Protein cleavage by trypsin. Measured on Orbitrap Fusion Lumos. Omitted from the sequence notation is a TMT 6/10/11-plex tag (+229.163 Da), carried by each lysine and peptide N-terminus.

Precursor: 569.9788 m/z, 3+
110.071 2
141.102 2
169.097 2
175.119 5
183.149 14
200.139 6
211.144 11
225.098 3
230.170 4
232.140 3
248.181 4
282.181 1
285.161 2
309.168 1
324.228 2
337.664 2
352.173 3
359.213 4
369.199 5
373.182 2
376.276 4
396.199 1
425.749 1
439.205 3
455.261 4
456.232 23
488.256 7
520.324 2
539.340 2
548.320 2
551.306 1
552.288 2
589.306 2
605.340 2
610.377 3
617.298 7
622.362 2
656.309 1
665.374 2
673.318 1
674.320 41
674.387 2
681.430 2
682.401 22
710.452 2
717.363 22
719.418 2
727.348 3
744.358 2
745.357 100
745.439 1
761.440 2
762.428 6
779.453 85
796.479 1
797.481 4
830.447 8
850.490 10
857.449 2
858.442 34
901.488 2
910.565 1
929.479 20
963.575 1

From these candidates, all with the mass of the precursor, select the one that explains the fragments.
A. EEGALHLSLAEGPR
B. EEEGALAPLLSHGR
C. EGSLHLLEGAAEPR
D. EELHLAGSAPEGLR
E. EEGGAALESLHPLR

Choose B, EEEGALAPLLSHGR.

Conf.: very high, 99%
What each peak is:
* 175.119 = y1
* 232.140 = y2
* 369.199 = y3
* 456.232 = y4
* 285.161 = y5++
* 682.401 = y6
* 779.453 = y7
* 850.490 = y8
* 425.749 = y8++
* 963.575 = y9
* 359.213 = b1
* 488.256 = b2
* 617.298 = b3
* 674.320 = b4
* 745.357 = b5
* 858.442 = b6
* 929.479 = b7
* 352.173 = y3-NH3
* 439.205 = y4-NH3
* 551.306 = y5-H2O
* 552.288 = y5-NH3
* 665.374 = y6-NH3
* 761.440 = y7-H2O
* 762.428 = y7-NH3
* 656.309 = b4-H2O
* 727.348 = b5-H2O
* 589.306 = a3
* 717.363 = a5
* 830.447 = a6
* 901.488 = a7
* 141.102 = internal AP-CO
* 169.097 = internal AP
* 183.149 = internal PL-CO
* 211.144 = internal PL
* 225.098 = internal SH
* 282.181 = internal LAP
* 324.228 = internal PLL
* 548.320 = internal PLLSH
* 605.340 = internal PLLSHG
* 110.071 = imm(H)
* 230.170 = whole tag